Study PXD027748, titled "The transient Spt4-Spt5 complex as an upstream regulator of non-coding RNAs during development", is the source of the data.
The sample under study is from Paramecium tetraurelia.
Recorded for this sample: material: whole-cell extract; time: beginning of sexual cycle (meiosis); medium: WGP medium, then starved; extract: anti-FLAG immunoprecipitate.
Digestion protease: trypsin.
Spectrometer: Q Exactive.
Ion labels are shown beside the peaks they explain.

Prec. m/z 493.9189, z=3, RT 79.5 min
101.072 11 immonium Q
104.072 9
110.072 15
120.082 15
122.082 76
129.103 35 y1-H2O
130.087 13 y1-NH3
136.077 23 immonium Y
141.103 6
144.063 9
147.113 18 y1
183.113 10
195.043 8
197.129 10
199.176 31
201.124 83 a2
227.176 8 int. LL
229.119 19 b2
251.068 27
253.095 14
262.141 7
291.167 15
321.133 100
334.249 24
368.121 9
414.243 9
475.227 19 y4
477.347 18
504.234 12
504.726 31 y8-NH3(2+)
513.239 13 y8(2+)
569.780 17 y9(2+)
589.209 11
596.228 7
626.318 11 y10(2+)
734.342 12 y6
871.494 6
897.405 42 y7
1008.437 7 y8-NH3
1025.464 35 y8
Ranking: {"DLLIQYCRPQCK": "very strong"}
Elemental formula: C64H106N18O18S2; Monoisotopic mass: 1478.7374 Da; Mass error: -1.7 ppm; Backbone bonds with an ion: 7 of 11; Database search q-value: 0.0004; Observed mass: 1478.735 Da; Residues whose order the peaks leave open: D1-L2, C7-R8, P9-C11